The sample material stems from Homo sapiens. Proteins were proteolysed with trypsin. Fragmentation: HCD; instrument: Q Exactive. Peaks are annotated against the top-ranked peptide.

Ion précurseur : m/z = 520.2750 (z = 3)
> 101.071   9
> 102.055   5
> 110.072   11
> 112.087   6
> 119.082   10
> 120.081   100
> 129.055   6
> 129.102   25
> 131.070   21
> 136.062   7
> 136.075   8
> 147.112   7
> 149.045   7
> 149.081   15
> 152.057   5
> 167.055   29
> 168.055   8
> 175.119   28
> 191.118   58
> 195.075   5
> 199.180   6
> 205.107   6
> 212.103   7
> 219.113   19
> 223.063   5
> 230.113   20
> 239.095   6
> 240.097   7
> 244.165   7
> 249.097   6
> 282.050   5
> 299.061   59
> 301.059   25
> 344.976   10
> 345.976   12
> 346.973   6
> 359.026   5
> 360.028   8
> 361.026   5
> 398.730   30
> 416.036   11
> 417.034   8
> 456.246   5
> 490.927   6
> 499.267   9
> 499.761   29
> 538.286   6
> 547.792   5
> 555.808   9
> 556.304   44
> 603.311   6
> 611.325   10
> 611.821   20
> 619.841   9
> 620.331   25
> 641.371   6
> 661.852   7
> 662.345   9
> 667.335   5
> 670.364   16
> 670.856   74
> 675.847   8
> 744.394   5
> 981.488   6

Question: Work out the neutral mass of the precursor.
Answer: Take the m/z, subtract 1.00728, multiply what remains by 3, and you get 1557.803 Da.

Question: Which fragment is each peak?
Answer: 101.07: Q immonium | 110.07: H immonium | 112.09: R-NH3 immonium | 120.08: F immonium | 175.12: y1 | 191.12: a2 | 212.10: internal TQ-H2O | 219.11: b2 | 230.11: internal TQ | 398.73: y6^2 | 456.25: y7^2 | 499.76: y8^2 | 538.29: y4-NH3 | 547.79: y9-NH3^2 | 556.30: y9^2 | 611.33: y10-H2O^2 | 611.82: y10-NH3^2 | 620.33: y10^2 | 661.85: y11-H2O^2 | 662.35: y11-NH3^2 | 670.86: y11^2 | 744.39: y12^2 | 981.49: y8-NH3

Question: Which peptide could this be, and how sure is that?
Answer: {"AFTQLSN[+0.9840]LQSHRR": 0.95}